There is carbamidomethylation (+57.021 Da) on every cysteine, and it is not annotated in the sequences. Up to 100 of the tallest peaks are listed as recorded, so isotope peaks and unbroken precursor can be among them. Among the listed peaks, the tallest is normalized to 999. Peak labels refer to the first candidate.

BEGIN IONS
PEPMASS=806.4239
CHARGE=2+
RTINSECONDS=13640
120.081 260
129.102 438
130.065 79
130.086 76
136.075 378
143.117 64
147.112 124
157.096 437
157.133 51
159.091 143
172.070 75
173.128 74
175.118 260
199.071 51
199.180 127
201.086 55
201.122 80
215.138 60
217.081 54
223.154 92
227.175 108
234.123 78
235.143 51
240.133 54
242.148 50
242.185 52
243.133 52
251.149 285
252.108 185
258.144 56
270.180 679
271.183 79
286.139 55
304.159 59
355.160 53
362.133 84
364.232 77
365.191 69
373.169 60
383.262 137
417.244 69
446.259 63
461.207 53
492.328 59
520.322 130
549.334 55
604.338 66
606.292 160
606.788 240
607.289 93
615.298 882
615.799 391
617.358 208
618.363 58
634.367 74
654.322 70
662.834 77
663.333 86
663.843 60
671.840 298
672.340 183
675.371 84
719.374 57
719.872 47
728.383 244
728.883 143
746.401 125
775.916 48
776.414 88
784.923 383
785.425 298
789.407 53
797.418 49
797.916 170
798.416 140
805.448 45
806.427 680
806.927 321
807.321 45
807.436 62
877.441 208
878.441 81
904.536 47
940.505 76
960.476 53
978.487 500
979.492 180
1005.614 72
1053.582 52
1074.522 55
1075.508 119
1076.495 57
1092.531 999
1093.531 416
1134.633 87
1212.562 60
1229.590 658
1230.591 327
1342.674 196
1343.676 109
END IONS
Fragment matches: 175.12: y1 +R; 304.16: y2 +E; 417.24: y3 +L; 617.36: y5 +SL; 746.40: y6 +E; 877.44: y7 +M; 978.49: y8 +T; 1092.53: y9 +N; 1229.59: y10 +H; 615.30: y10^2; 1342.67: y11 +L; 671.84: y11^2; 728.38: y12^2 +I; 157.10: b1 +(+43.01)-I; 270.18: b2 +I; 383.26: b3 +L; 520.32: b4 +H; 634.37: b5 +N; 719.37: b12^2; 365.19: y6-NH3^2; 960.48: y8-H2O; 1074.52: y9-H2O; 1075.51: y9-NH3; 1212.56: y10-NH3; 606.29: y10-H2O^2; 606.79: y10-NH3^2; 662.83: y11-H2O^2; 663.33: y11-NH3^2; 129.10: a1; 242.19: a2; 492.33: a4; 797.42: precursor-H2O^2; 797.92: precursor-NH3^2; 806.43: precursor^2; 173.13: int SL-CO; 199.07: int ES-H2O; 199.18: int IL-CO; 201.12: int SL; 215.14: int LE-CO; 217.08: int ES; 223.15: int LH-CO; 227.18: int IL; 243.13: int LE; 251.15: int LH; 252.11: int HN; 364.23: int ILH; 461.21: int MESL; 271.18: b2+i; 607.29: y10-NH3^2+i; 615.80: y10^2+i; 618.36: y5+i; 672.34: y11^2+i; 719.87: b12^2+i; 728.88: y12^2+i; 798.42: precursor-NH3^2+i; 806.93: precursor^2+i; 807.44: precursor^2+2i; 878.44: y7+i; 979.49: y8+i; 1093.53: y9+i; 1230.59: y10+i; 1343.68: y11+i
Candidate sequences:
1) (+43.01)-IILHNTMESLLER (prob. 99%)
Modified residues: carbamylation on the N-terminus; Molecular formula: C69H118N20O22S; Intensity explained: 78%; Bonds covered: 11 of 12; Protein match: Synaptobrevin homolog YKT6 (YKT6, O15498); Observed mass: 1610.833 Da; Order not fixed by the main ion series: S9-L10

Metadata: Sample species: Homo sapiens. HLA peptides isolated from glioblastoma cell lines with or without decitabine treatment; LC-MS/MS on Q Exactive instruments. The sample: material: glioblastoma cell line cells. Fragmentation type: HCD.